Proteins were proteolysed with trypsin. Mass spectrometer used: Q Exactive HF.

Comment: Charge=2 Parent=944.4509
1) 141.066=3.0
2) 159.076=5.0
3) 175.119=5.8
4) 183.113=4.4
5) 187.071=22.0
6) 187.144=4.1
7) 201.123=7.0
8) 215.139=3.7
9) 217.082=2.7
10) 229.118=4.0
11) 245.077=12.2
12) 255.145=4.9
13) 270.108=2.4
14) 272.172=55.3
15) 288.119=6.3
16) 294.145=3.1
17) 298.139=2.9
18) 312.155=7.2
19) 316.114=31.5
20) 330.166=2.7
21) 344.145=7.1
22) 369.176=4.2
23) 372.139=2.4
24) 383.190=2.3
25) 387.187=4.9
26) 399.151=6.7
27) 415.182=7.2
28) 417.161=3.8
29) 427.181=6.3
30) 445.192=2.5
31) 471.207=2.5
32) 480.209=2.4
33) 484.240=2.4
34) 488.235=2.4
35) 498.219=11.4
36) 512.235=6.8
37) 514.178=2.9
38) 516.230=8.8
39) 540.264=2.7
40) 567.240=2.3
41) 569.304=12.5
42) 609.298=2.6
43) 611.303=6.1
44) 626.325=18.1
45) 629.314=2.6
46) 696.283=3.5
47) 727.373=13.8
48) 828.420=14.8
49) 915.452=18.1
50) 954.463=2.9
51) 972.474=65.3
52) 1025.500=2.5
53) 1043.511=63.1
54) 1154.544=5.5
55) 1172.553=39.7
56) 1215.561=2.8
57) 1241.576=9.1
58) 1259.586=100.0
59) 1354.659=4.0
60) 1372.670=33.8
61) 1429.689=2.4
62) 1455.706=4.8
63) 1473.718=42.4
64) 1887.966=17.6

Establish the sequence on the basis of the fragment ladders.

For precursor m/z 944.4509 and charge 2+: neutral mass 1886.887 Da.

Reading the y ions from the C-terminus, with water plus a proton (19.018) as the start:
y1 175.119: +156.101 = R
y2 272.172: +97.053 = P
y? 569.304: +297.132 = residues not identified by this step
y? 626.325: +57.021 = G
y? 727.373: +101.048 = T
y? 828.420: +101.047 = T
y? 915.452: +87.032 = S
y? 972.474: +57.022 = G
y? 1043.511: +71.037 = A
y? 1172.553: +129.042 = E
y? 1259.586: +87.033 = S
y? 1372.670: +113.084 = L/I
y? 1473.718: +101.048 = T
Gap between the last y ion and the whole peptide (MH+): 414.18 = residues not identified by this step

Take a proton (1.007) as the start and read the b series from the N-terminus:
b? 187.071: +186.064 = a gap, perhaps W, or A + D, or E + G
b? 316.114: +129.043 = E
b? 415.182: +99.068 = V
b? 516.230: +101.048 = T
b? 629.314: +113.084 = L/I

Putting the steps together: {186.064}EVTLSEAGSTTG{297.132}PR. This is not a full sequence. L is written for L/I.

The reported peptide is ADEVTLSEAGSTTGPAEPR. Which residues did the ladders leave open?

AD weighs 186.064, for the gap of 186.064.
PAE weighs 297.132, for the gap of 297.132.
Peptide mass: 1886.886 Da (calculated).

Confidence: 0.99
Marked peaks:
1259.59,y(13)
972.47,y(10)
1043.51,y(11)
272.17,y(2)
1473.72,y(15)
1172.55,y(12)
1372.67,y(14)
316.11,b(3)
187.07,b(2)
626.33,y(6)
915.45,y(9)
828.42,y(8)
727.37,y(7)
569.30,y(5)
245.08,DE internal
498.22,b(5)-H2O
1241.58,y(13)-H2O
516.23,b(5)
415.18,b(4)
312.16,EVT-H2O internal
344.15,DEV internal
201.12,VT internal
288.12,a(3)
611.30,b(6)-H2O
175.12,y(1)
1154.54,y(12)-H2O
159.08,a(2)
255.15,y(2)-NH3
387.19,a(4)
1455.71,y(15)-H2O
183.11,VT-H2O internal
187.14,TL-CO internal
229.12,EV internal
1354.66,y(14)-H2O
215.14,TL internal
298.14,PAE internal
954.46,y(10)-H2O
330.17,EVT internal
217.08,SE internal
629.31,b(6)
609.30,y(6)-NH3
445.19,DEVT internal
1025.50,y(11)-H2O
488.24,a(5)